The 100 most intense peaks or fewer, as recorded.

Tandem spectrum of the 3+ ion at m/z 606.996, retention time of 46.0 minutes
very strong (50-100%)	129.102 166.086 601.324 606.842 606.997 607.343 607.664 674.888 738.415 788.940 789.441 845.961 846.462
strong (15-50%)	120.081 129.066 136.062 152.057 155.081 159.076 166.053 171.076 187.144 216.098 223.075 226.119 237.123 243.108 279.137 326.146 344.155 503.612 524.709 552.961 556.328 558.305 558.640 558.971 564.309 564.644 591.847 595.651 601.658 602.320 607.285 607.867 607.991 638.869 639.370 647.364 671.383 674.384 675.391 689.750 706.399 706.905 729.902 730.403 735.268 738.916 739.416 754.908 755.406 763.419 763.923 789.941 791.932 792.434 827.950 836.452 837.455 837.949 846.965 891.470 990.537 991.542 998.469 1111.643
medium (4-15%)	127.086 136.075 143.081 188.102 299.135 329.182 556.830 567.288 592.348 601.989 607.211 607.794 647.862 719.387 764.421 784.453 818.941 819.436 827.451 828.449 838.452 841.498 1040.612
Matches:
* GANTQAAQKLKDKEVAF (99%)
Modifications: none
Share of listed intensity explained: 47%
Cleavages seen: 8 of 16
Source protein: Liver carboxylesterase 1 (CES1, P23141)
Protein's organism: Homo sapiens
Explained peaks: 120.081 is Imm-F, 129.066 is b2, 166.086 is y1, 237.123 is y2, 243.108 is b3, 326.146 is b4-18, 344.155 is b4, 564.309 is y15(3+), 564.644 is y15(3+) isotope, 601.324 is precursor-17(3+), 601.658 is precursor-17(3+) isotope, 601.989 is precursor-17(3+) 2nd isotope, 602.320 is precursor-17(3+) 3rd isotope, 606.997 is precursor(3+), 638.869 is y11(2+), 639.370 is y11(2+) isotope, 674.384 is y12(2+), 674.888 is y12(2+) isotope, 675.391 is y12(2+) 2nd isotope, 729.902 is y13-17(2+), 730.403 is y13-17(2+) isotope, 738.415 is y13(2+), 738.916 is y13(2+) isotope, 739.416 is y13(2+) 2nd isotope, 788.940 is y14(2+), 789.441 is y14(2+) isotope, 789.941 is y14(2+) 2nd isotope, 791.932 is b15(2+), 792.434 is b15(2+) isotope, 818.941 is b16-17(2+), 819.436 is b16-17(2+) isotope, 827.451 is b16(2+), 827.950 is b16(2+) isotope, 828.449 is b16(2+) 2nd isotope, 836.452 is y7, 837.455 is y15-17(2+), 837.949 is y15-17(2+) isotope, 838.452 is y15-17(2+) 2nd isotope, 845.961 is y15(2+), 846.462 is y15(2+) isotope, 846.965 is y15(2+) 2nd isotope

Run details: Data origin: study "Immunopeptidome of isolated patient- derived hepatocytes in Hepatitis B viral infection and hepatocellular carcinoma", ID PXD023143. The sample was prepared from Homo sapiens. Sample details: extract: HLA-I bound peptides (immunoprecipitation). The experiment did not involve protease digestion of the sample. Mass spectrometer: Orbitrap Fusion Lumos. Fragmentation method: HCD.